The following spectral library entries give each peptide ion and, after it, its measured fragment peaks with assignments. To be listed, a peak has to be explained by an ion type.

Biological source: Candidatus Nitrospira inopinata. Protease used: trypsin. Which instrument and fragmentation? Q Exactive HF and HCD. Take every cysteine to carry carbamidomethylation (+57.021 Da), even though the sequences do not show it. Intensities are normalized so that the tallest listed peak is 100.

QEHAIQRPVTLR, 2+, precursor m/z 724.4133
[110.072, 14%] imm H
[112.088, 3%] imm R-NH3
[157.109, 3%] y1-H2O
[158.093, 5%] y1-NH3
[175.119, 46%] y1
[181.107, 2%] int. HA-CO
[209.104, 5%] int. HA
[240.099, 4%] b2-H2O
[271.177, 7%] y2-NH3
[288.204, 100%] y2
[377.159, 4%] b3-H2O
[378.141, 7%] b3-NH3
[395.168, 5%] b3
[448.195, 3%] b4-H2O
[449.177, 5%] b4-NH3
[466.206, 3%] b4
[527.333, 2%] y9++
[562.265, 2%] b5-NH3
[579.291, 2%] b5
[585.373, 11%] y5
[587.348, 11%] y10-NH3++
[595.861, 32%] y10++
[690.322, 2%] b6-NH3
[715.407, 30%] prec-H2O++
[715.902, 48%] prec-NH3++
[852.506, 8%] y7-NH3
[863.453, 2%] b7
[965.592, 8%] y8-NH3
[1036.629, 8%] y9-NH3
[1245.708, 5%] a11
[1273.707, 5%] b11
Certainty: firm